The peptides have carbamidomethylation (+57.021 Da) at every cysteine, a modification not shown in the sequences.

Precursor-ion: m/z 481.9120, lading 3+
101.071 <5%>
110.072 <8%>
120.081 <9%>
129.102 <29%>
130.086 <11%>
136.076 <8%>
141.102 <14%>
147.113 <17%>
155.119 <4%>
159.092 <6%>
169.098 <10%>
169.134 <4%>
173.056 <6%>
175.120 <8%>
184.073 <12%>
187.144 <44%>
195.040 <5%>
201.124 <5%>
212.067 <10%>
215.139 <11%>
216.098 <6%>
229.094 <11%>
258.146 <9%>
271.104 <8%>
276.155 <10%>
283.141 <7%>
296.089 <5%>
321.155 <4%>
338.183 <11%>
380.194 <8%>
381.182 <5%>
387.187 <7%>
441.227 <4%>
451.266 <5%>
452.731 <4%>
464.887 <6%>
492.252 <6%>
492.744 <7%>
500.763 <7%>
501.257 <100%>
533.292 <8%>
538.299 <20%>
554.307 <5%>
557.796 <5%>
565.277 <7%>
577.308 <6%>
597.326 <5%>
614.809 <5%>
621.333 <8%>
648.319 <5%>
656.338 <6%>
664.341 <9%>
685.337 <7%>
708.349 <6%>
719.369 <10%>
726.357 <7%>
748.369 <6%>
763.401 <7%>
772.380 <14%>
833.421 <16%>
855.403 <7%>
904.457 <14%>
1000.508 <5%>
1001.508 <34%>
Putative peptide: NNTIPANWKEQ[+0.9840]K
Estimated probability: 99%
Theoretical neutral mass: 1442.7154 Da | Precursor error: -0.8 ppm | Share of listed intensity explained: 62% | Bond coverage: 9 of 11 | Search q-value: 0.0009 | Protein: Mitochondrial inner membrane m-AAA protease component YTA12 (YTA12, P40341) | Location: 86-97 | Protein's organism: Saccharomyces cerevisiae | Order not shown by the fragments: K9-E10
Peak labels: 147.113 -> y1; 276.155 -> y2; 533.292 -> y4; 719.369 -> y5; 833.421 -> y6; 904.457 -> y7; 452.731 -> y7^2+; 1001.508 -> y8; 501.257 -> y8^2+; 557.796 -> y9^2+; 229.094 -> b2; 129.102 -> y1-H2O; 130.086 -> y1-NH3; 387.187 -> y3-H2O; 258.146 -> y4-H2O^2+; 492.252 -> y8-H2O^2+; 492.744 -> y8-NH3^2+; 656.338 -> y11-H2O^2+; 212.067 -> b2-NH3; 141.102 -> internal PA-CO; 169.098 -> internal PA; 187.144 -> internal TI-CO; 215.139 -> internal TI; 216.098 -> internal NT; 283.141 -> internal PAN; 726.357 -> internal PANWKE; 159.092 -> imm W

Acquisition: Sample: Saccharomyces cerevisiae. Sample details: material: mitochondria. Cleavage enzyme: trypsin. The peptides were measured on Orbitrap Exploris 480.